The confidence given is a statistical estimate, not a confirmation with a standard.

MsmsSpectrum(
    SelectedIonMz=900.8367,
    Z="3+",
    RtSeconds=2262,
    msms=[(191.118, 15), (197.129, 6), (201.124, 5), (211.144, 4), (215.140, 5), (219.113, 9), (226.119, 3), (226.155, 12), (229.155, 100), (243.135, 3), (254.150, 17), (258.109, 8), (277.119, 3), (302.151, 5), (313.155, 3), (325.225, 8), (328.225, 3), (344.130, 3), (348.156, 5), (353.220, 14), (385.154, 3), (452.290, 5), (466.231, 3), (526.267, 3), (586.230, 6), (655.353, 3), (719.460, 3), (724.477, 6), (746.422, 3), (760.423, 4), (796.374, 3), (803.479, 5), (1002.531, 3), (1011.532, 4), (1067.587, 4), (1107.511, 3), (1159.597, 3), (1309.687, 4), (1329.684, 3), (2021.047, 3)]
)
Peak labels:
| m/z | ion |
|---|---|
| 229.16 | y2 |
| 328.23 | y3 |
| 724.48 | b7 |
| 1067.59 | b10 |
| 1309.69 | b13 |
| 655.35 | b13^2+ |
| 760.42 | b15^2+ |
| 2021.05 | b19 |
| 211.14 | y2-18 |
| 1002.53 | b19-17^2+ |
| 197.13 | int. VP |
| 201.12 | int. TV |
| 254.15 | int. VPG |
| 344.13 | int. PMD |
| 353.22 | int. VPGV |
| 452.29 | int. PGVVV |
| 526.27 | int. PIWE |
| 586.23 | int. PMDGAN |
Likeliest peptide: KTVKGPIPMDGANPIWESVPGVVVPL, probability 90%
Molecular formula: C125H202N30O34S
Precursor mass error: +6.0 ppm
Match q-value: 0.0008
Residues the ladder does not order: K1-I7, P8-D10, G11-N13, P14-I15, W16-V19, P20-V23, P25-L26

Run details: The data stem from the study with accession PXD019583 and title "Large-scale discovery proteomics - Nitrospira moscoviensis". The material is from Nitrospira moscoviensis. Sample details: strain: M-1; genome: NZ_CP011801.1; material: cells; medium: NOB mineral salts medium with nitrite; setting: membrane bioreactor, steady state; extract: membrane protein fraction (DDM solubilised). Cleavage enzyme: chymotrypsin. Run on Q Exactive.